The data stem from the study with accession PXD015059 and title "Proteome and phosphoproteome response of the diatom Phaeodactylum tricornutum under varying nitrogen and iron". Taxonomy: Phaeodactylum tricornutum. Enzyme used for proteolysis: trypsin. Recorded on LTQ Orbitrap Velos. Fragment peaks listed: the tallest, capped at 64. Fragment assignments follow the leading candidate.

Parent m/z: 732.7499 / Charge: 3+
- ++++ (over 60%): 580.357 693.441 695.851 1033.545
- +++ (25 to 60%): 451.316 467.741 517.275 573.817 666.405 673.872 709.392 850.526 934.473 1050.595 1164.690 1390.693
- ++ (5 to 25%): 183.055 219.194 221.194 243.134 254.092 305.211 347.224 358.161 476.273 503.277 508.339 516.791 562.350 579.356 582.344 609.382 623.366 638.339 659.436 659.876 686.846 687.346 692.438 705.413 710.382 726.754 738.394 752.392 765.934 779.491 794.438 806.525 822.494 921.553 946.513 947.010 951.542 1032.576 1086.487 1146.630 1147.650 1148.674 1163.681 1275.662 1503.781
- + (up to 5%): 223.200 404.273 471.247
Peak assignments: 243.13 = internal IE, 305.21 = whole tag, 347.22 = y(3)(2+), 358.16 = internal IED, 451.32 = y(1), 467.74 = b(5)(2+), 516.79 = y(6)-H2O(2+), 517.28 = b(6)(2+), 562.35 = y(2)-H2O, 573.82 = b(7)(2+), 580.36 = y(2), 582.34 = y(7)(2+), 623.37 = y(8)-NH3(2+), 638.34 = b(8)(2+), 686.85 = b(9)-H2O(2+), 687.35 = b(9)-NH3(2+), 693.44 = y(3), 695.85 = b(9)(2+), 705.41 = b(3), 752.39 = b(10)(2+), 806.53 = y(4), 921.55 = y(5), 934.47 = b(5), 1032.58 = y(6)-H2O, 1033.55 = b(6), 1050.60 = y(6), 1146.63 = b(7), 1163.68 = y(7), 1275.66 = b(8), 1390.69 = b(9), 1503.78 = b(10)
Top candidate: [Acetyl]-TEK[iTRAQ8plex]NDVIEDIIEK[iTRAQ8plex]
Confidence: very high, 99%
Not ruled out: n/a
Formula: C82[13C]14H162N22[15N]2O33 | Monoisotopic mass: 2195.2147 Da | Precursor mass error: +6.0 ppm | Explained intensity: 63% | Protein match: Uncharacterized protein (PTTT1_LOCUS51642, A0A8J9SJA4) | Species: Phaeodactylum tricornutum | Precursor neutral mass: 2195.228 Da | Order not shown by the fragments: T1-K3, N4-D5